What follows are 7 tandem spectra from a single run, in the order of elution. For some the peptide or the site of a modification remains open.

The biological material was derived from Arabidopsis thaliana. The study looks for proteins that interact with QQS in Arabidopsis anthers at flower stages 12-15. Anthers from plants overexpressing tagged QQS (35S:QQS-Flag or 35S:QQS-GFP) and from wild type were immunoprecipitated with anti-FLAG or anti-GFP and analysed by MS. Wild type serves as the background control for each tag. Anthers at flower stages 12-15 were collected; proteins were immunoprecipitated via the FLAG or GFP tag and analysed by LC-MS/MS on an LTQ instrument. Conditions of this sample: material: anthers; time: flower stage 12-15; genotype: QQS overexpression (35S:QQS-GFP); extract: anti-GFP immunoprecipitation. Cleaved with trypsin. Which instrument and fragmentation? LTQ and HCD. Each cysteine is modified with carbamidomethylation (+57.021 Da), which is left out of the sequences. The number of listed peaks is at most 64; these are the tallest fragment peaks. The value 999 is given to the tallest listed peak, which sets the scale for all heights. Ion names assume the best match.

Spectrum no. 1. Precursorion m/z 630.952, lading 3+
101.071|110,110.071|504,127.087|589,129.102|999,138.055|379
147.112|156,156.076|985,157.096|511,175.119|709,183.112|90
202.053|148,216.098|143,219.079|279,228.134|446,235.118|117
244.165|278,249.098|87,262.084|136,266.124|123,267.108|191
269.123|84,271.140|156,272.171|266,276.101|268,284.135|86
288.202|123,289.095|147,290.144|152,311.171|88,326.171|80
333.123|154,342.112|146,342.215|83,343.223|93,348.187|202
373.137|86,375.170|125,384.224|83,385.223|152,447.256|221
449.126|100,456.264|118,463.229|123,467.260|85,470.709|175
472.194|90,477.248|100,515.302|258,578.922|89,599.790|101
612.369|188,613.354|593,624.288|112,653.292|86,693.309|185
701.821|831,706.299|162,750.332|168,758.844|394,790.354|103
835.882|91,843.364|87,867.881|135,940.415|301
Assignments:
y1 +H 156.08
y2 +Q 284.14
y7 706.30
y8 +H 843.36
y9 +P 940.42
y9++ 470.71
y12++ +VEH 653.29
y13++ +P 701.82
y14++ +N 758.84
y16++ +AM(+15.99) 867.88
y16+++ 578.92
b2 +GV 157.10
b3 +A 228.13
b4 +M(+15.99) 375.17
y2-H2O 266.12
y2-NH3 267.11
y13-NH3++ 693.31
y14-NH3++ 750.33
y16-CH4SO++ 835.88
b4-CH4SO 311.17
a2 129.10
internal AM(+15.99) 219.08
internal HP 235.12
internal M(+15.99)N 262.08
internal PVE 326.17
internal AM(+15.99)N 333.12
internal PVEH 463.23
imm. Q 101.07
imm. H 110.07
Plausible peptides:
1) GVAM(+15.99)NPVEHPHGGGNHQH - 99%
Bond coverage: 10 of 17

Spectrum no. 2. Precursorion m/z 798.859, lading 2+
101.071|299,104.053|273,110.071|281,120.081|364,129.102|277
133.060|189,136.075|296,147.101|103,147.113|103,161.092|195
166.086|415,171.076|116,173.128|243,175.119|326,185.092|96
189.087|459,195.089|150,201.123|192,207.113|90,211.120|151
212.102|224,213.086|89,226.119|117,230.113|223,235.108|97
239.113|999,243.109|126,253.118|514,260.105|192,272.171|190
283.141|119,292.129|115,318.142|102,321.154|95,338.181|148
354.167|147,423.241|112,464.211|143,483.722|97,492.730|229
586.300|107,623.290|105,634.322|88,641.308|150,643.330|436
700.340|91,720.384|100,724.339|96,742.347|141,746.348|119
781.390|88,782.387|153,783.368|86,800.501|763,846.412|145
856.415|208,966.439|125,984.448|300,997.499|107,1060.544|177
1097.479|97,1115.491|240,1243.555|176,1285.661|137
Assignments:
y1 +F 166.09
y2 +S 253.12
y3 +T 354.17
b2 +HT 239.11
b6 641.31
b7 +T 742.35
b9 +NQ 984.45
b9++ 492.73
b10 +M 1115.49
b11 +Q 1243.56
y2-H2O 235.11
y4-H2O 464.21
b6-H2O 623.29
b7-H2O 724.34
b9-H2O 966.44
b9-H2O++ 483.72
b10-H2O 1097.48
a2 211.12
imm. Q 101.07
imm. M 104.05
imm. H 110.07
imm. F 120.08
Plausible peptides:
1) HTPGTFTNQMQTSF - 99%
Bond coverage: 8 of 13

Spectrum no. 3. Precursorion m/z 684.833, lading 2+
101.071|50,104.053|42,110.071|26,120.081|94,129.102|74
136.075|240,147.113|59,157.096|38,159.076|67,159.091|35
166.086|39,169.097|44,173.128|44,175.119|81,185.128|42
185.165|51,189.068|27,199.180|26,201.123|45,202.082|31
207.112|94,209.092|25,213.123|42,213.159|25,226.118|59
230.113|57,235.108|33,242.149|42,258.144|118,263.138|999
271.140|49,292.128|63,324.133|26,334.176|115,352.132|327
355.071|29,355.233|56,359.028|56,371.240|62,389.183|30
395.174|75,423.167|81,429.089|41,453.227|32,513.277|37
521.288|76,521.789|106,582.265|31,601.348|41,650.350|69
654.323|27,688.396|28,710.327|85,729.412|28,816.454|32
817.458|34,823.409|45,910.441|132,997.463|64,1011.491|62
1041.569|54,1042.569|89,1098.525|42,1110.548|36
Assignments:
y1 +R 175.12
y3 +MF 453.23
y4 +E 582.27
y5 +Q 710.33
y6 +I 823.41
y7 +S 910.44
y8 +T 1011.49
y9 +S 1098.53
b2 +VG 157.10
b3 +N 271.14
a2 129.10
imm. Q 101.07
imm. M 104.05
imm. F 120.08
Plausible peptides:
1) VGNSTSIQEMFR - 99%
Bond coverage: 9 of 11

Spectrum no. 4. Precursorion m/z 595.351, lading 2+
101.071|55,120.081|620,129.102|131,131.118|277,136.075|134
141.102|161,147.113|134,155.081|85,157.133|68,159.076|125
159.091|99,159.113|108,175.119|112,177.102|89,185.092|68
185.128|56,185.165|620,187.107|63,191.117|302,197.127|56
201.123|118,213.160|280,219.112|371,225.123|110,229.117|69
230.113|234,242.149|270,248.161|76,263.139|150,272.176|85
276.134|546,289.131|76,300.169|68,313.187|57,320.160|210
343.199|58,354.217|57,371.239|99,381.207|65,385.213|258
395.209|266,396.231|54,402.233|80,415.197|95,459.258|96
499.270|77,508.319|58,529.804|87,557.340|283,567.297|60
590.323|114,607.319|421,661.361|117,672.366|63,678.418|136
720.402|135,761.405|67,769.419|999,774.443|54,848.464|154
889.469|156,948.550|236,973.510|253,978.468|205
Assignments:
y1 +K 147.11
y2 +T 248.16
y6 678.42
y9 +GNV 948.55
b2 +LQ 242.15
y1-H2O 129.10
y10-H2O++ 529.80
b2-NH3 225.12
imm. Q 101.07
imm. F 120.08
Plausible peptides:
1) LQGNVGLIFTK - 80%
2) other - 20%

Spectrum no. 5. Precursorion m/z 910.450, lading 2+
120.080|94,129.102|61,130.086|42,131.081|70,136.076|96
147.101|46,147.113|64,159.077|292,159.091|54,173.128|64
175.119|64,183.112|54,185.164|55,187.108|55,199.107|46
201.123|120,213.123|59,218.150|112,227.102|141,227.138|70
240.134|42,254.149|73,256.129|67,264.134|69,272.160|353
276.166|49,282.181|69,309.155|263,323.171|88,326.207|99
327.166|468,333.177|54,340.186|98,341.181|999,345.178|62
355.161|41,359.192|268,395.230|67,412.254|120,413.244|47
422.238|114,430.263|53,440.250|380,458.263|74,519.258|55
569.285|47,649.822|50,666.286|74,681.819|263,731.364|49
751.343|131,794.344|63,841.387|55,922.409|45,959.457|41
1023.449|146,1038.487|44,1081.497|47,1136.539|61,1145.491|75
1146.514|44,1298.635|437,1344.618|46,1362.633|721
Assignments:
y1 +K 147.11
y2 +A 218.15
y3 +D 333.18
y4 +W 519.26
y5 +M(+15.99) 666.29
y6 +Q 794.34
y7 +Q 922.41
y8 +T 1023.45
y9 +L 1136.54
y11 +PE 1362.63
y11++ 681.82
y12++ +V 731.36
b2 +SA 159.08
b3 +L 272.16
b4 +S 359.19
b5 +V 458.26
y1-H2O 129.10
y1-NH3 130.09
y2-NH3 201.12
y8-CH4SO 959.46
y11-CH4SO 1298.64
y11-H2O 1344.62
y11-CH4SO++ 649.82
b3-H2O 254.15
b4-H2O 341.18
b5-H2O 440.25
a2 131.08
a5 430.26
internal SV 187.11
internal PE-CO 199.11
internal PE 227.10
internal PEL 340.19
imm. W 159.09
Plausible peptides:
1) SALSVPELTQQM(+15.99)WDAK - 99%
Bond coverage: 13 of 15

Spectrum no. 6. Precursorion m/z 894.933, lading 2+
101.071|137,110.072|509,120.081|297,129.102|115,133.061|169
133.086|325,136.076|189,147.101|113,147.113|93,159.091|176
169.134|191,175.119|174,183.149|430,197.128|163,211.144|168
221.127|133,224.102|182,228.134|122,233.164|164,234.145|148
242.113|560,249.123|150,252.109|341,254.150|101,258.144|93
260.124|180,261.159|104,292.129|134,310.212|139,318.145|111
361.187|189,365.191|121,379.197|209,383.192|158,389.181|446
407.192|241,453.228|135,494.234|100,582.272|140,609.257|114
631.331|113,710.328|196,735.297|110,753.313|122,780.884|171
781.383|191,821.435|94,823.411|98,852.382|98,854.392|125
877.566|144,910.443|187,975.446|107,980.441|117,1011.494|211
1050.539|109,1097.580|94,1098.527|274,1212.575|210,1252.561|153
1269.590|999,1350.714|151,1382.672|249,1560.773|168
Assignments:
y1 +R 175.12
y3 +MF 453.23
y4 +E 582.27
y5 +Q 710.33
y6 +I 823.41
y7 +S 910.44
y8 +T 1011.49
y9 +S 1098.53
y10 +N 1212.58
y11 +G 1269.59
y12 +I 1382.67
b3 +AST 260.12
b4 +F 407.19
y11-NH3 1252.56
b3-H2O 242.11
b4-H2O 389.18
a4 379.20
imm. Q 101.07
imm. F 120.08
Plausible peptides:
1) ASTFIGNSTSIQEMFR - 99%
Bond coverage: 12 of 15

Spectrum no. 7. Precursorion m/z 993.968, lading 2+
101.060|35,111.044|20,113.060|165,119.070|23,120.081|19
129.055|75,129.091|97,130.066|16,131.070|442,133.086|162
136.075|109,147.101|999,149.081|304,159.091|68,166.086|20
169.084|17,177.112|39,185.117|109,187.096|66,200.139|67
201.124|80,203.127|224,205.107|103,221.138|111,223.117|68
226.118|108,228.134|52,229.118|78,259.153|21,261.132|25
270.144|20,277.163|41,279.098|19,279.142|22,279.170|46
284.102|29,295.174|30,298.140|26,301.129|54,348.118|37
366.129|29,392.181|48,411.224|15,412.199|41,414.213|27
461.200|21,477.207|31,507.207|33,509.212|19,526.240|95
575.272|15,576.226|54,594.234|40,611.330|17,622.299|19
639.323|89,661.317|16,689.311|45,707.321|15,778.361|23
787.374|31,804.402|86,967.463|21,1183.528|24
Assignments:
y1 +F 166.09
y2 +L 279.17
y6 804.40
y7 +Y 967.46
b2 +DL 229.12
b3 +Y 392.18
b4 +D 507.21
b5 +S 594.23
b6 +I 707.32
b7 +A 778.36
b11 1183.53
y6-NH3 787.37
b5-H2O 576.23
b6-H2O 689.31
a2 201.12
imm. F 120.08
imm. Y 136.08
imm. W 159.09
Plausible peptides:
1) DLYDSIAAGNYPQWNLF - 98%
Bond coverage: 10 of 16